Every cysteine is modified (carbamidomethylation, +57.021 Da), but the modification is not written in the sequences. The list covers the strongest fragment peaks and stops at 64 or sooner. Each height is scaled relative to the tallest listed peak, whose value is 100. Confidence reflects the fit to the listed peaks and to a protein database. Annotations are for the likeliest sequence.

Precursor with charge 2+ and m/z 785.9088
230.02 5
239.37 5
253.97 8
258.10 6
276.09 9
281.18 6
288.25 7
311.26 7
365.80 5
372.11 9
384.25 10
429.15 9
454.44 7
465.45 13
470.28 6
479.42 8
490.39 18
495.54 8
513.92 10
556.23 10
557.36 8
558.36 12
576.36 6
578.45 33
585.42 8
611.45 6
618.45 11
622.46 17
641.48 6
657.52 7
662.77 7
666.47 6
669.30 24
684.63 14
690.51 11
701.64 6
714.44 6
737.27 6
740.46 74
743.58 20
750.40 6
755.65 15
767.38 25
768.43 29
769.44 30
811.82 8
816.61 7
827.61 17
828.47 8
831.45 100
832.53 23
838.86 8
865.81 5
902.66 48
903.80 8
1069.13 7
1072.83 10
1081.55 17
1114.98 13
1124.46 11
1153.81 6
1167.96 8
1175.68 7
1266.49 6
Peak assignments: 276.09 is y2 +EK, 490.39 is y4 +TL, 831.45 is y7 +PMI, 902.66 is y8 +A, 1175.68 is y10 +CL, 556.23 is b5, 669.30 is b6 +L, 740.46 is b7 +A, 1081.55 is b10 +PMI, 258.10 is y2-H2O, 585.42 is y5-H2O, 641.48 is a6, 832.53 is y7 13C, 903.80 is y8 13C
Peptide call: (-17.03)-QAVNCLAPMITLEK (90%)
Modified residues: cyclisation to pyroglutamate on the N-terminus | Calculated mass: 1569.7895 Da | Intensity explained: 41% | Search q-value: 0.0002 | Protein: Transcription antitermination protein RfaH (rfaH, P0AFW1) | Position in protein: 24-37 | Precursor neutral mass: 1569.803 Da

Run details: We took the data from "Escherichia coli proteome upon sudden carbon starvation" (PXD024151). Sample species: Escherichia coli. The sample: material: cells. For digestion, trypsin was used. Instrument: LTQ Orbitrap Elite (fragmentation by CID). Fragments were measured at unit resolution, so match them within 0.5 m/z.